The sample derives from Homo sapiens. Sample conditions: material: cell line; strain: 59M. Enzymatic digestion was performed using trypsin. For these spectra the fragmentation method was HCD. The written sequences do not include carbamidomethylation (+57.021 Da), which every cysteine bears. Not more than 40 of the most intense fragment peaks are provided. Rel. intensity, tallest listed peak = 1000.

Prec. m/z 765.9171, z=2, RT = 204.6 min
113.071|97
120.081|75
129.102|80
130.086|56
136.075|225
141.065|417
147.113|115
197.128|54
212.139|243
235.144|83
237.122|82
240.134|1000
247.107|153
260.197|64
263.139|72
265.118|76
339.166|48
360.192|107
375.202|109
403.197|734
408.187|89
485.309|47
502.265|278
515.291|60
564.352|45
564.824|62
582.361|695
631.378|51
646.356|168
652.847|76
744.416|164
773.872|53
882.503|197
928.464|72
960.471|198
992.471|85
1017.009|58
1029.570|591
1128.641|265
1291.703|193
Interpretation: [Carbamyl]-PVYVFDGKPPQLK, 0.99
Modified residues: carbamylation on the N-terminus | Chemical formula: C73H111N17O19 | Error: -3.0 ppm | Explained intensity: 81% | Cleavages seen: 9 of 12 | Organism: Homo sapiens | Neutral mass: 1529.820 Da
Ions assigned:
  240.134 b2+
  403.197 b3+
  582.361 y5+
  1029.570 y9+
  141.065 b1+
  502.265 b4+
  1128.641 y10+
  212.139 a2+
  136.075 imm Y
  882.503 y8+
  1291.703 y11+
  646.356 y11++
  147.113 y1+
  375.202 a3+
  113.071 a1+
  235.144 int. VY-CO
  129.102 y1-H2O+
  120.081 imm F
  263.139 int. VY
  260.197 y2+
  564.824 y10++
  515.291 y9++
  130.086 y1-NH3+
  485.309 y4+